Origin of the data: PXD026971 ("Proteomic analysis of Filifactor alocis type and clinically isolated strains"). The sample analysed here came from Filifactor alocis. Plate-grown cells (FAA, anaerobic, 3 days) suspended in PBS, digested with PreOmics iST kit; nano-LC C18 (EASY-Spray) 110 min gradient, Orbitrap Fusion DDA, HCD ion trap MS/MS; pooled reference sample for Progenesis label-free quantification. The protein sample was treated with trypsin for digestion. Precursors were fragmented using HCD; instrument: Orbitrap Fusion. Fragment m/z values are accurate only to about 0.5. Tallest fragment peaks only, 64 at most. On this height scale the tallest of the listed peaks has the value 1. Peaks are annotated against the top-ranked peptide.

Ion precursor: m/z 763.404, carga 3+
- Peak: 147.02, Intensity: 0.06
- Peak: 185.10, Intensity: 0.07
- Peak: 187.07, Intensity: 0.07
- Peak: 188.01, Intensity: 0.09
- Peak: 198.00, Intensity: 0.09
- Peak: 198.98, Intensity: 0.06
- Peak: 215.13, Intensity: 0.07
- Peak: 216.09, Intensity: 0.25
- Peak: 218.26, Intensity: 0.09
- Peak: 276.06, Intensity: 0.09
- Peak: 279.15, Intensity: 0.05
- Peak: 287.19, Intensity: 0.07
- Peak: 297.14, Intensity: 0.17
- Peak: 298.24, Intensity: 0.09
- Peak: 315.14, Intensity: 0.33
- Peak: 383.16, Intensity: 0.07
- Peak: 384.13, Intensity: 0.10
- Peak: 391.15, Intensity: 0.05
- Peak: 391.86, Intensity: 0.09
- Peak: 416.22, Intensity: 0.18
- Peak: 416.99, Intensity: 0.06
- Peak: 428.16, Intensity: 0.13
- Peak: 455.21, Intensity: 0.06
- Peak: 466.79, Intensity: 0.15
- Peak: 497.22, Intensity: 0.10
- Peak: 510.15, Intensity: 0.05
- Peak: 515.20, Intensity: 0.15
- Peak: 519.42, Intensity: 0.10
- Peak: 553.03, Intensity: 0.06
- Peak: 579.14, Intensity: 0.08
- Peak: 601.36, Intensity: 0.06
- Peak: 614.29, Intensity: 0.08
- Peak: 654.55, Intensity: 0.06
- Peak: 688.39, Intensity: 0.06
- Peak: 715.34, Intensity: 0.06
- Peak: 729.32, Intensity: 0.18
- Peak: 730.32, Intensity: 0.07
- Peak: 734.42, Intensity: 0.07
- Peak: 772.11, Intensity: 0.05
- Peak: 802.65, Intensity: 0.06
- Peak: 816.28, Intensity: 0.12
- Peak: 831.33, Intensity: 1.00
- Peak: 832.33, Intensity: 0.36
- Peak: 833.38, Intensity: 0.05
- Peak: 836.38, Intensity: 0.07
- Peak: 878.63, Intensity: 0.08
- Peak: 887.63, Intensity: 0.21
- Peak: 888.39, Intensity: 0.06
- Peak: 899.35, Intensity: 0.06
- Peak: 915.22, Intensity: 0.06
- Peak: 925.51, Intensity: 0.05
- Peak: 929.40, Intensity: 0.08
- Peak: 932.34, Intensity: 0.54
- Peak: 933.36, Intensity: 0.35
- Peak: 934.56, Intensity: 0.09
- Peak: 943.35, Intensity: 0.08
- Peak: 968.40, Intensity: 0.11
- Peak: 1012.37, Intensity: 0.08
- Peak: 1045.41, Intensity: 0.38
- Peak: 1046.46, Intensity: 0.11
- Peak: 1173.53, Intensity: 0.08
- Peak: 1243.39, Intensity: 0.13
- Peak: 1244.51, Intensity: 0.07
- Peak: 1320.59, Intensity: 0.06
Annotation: y8 = 831.33, y9 = 932.34, y10 = 1045.41, y8 13C = 832.33, y9 13C = 933.36, b3 = 315.14, b2 = 216.09, y17^2 = 887.63, y8^2 = 416.22, b14^2 = 729.32, b3-H2O = 297.14, y9^2 = 466.79, b5 = 515.20, b4 = 428.16, b12 = 1243.39, y10 13C = 1046.46, b10 = 968.40, y5 = 519.42, b5-H2O = 497.22, b8^2 = 391.86, b2-H2O = 198.00, a2 = 188.01, y2 = 218.26, y11 = 1173.53, b12 13C = 1244.51, a3 = 287.19, y7 = 734.42, y1 = 147.02, y12 = 1320.59
Putative peptide: NTVLSPLGGEFQITPSQAMVAK (0.99)
Molecular formula: C101H166N26O32S | Bonds covered: 14 of 21 | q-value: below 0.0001 | Neutral mass: 2287.190 Da | Order not fixed by the main ion series: N1-T2, P6-G8, G9-E10, S16-Q17, A18-V20